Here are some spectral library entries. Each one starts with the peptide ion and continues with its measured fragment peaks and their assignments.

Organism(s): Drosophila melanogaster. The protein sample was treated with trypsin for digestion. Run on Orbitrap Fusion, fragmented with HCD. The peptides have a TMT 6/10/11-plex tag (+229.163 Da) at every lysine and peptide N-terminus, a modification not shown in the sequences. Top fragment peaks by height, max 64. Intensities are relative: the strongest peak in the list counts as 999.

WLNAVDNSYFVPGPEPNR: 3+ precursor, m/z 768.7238
120.081;158 imm(F)
136.075;458 imm(Y)
155.081;60 internal PG
175.119;128 y(1)
199.107;58 internal PE-CO
227.102;67 internal PE
230.170;642 intact tag
248.180;48
289.161;37 y(2)
299.098;79
306.658;38 y(5) 2+
315.258;176
329.238;40
343.253;333
357.710;70
369.187;107 y(3)-NH3
376.275;288
381.176;95 internal PGPE
383.695;119 y(7) 2+
386.213;259 y(3)
416.248;113 b(1)
456.337;134
489.358;80
490.319;43
505.317;79
529.332;97 b(2)
554.783;61
556.289;103
565.294;91
565.795;93
569.421;55
612.308;90 y(5)
643.375;220 b(3)
652.421;43
669.330;226 y(6)
686.419;42 a(4)
714.412;402 b(4)
718.396;161
723.458;77
748.418;43
749.355;96 y(7)-NH3
766.382;999 y(7)
813.482;332 b(5)
865.449;83 y(8)
881.457;57
884.528;45
905.467;98
911.482;46 b(6)-NH3
928.507;244 b(6)
952.497;40
1012.519;138 y(9)
1026.527;42
1042.550;78 b(7)
1048.594;58
1081.615;47
1108.558;44
1111.570;166 b(8)-H2O
1129.581;134 b(8)
1275.633;41
1292.644;53 b(9)
1293.645;64 b(9) isotope
1378.816;39
1379.818;56
1380.820;63
Match confidence: 0.99

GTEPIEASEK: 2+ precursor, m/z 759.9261
173.149;35
175.119;50
175.156;29
176.159;57
183.149;82 internal PI-CO
186.153;39
188.159;61
211.143;46 internal PI
229.166;31
230.170;999 intact tag
248.180;88
259.196;44 a(1)
287.191;209 b(1)
299.061;36
340.186;88 internal EPI
344.212;73
360.243;159 a(2)
370.227;46 b(2)-H2O
376.274;477 y(1)
388.238;358 b(2)
411.223;41 internal PIEA
432.255;30
445.260;28
471.275;25
473.254;53
487.306;26 y(2)-H2O
489.285;414 a(3)
499.271;70 b(3)-H2O
505.317;182 y(2)
517.280;860 b(3)
574.340;28 y(3)-H2O
592.349;370 y(3)
614.333;174 b(4)
663.386;505 y(4)
699.422;170 a(5)
727.417;177 b(5)
750.917;130 precursor-H2O 2+
773.399;31
774.418;88 y(5)-H2O
792.428;450 y(5)
828.465;81 a(6)
844.437;44
845.440;61
847.449;46
856.459;283 b(6)
905.512;95 y(6)
927.497;152 b(7)
984.555;55 y(7)-H2O
996.517;28 b(8)-H2O
1001.562;33
1002.564;962 y(7)
1014.528;68 b(8)
1113.595;55 y(8)-H2O
1125.558;27 b(9)-H2O
1131.606;96 y(8)
1143.569;63 b(9)
1161.579;37
1232.652;74 y(9)
1289.675;112
1342.701;47
1343.699;87
1360.711;332
1361.713;586
1363.721;372
Match confidence: 0.99

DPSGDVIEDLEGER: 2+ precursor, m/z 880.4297
158.093;63 y(1)-NH3
173.150;26
175.119;270 y(1)
176.160;33
186.153;33
187.072;33 internal EG
188.160;40
201.124;22
230.170;346 intact tag
243.134;35 internal IE
248.181;42
269.125;26
273.212;317
287.135;20 y(2)-NH3
304.162;21 y(2)
326.146;52
344.157;80 y(3)-NH3
344.193;30
345.197;999 b(1)
357.141;119 internal PSGD
358.161;67 internal IED
361.183;348 y(3)
376.276;23
400.703;20
428.214;40
442.250;29 b(2)
456.209;83 internal PSGDV
457.245;21
473.199;31 y(4)-NH3
490.226;52 y(4)
501.287;28 a(3)
529.282;50 b(3)
541.298;19
568.273;19
569.294;33 internal PSGDVI
586.283;26 y(5)-NH3
586.304;31 b(4)
603.310;709 y(5)
629.346;22
698.335;28
700.328;29 y(6)-H2O
701.332;517 b(5)
718.337;166 y(6)
772.405;25 a(6)
800.400;295 b(6)
813.364;65
847.380;70 y(7)
871.427;31 precursor-H2O 2+
913.484;109 b(7)
960.464;87 y(8)
1042.527;69 b(8)
1059.533;298 y(9)
1157.553;277 b(9)
1174.560;33 y(10)
1231.581;60 y(11)
1270.638;25 b(10)
1318.614;62 y(12)
1397.656;53 y(13)-H2O
1399.683;34 b(11)
1415.666;734 y(13)
1530.693;21
1601.730;24
1602.731;53
1604.737;61
Match confidence: 0.99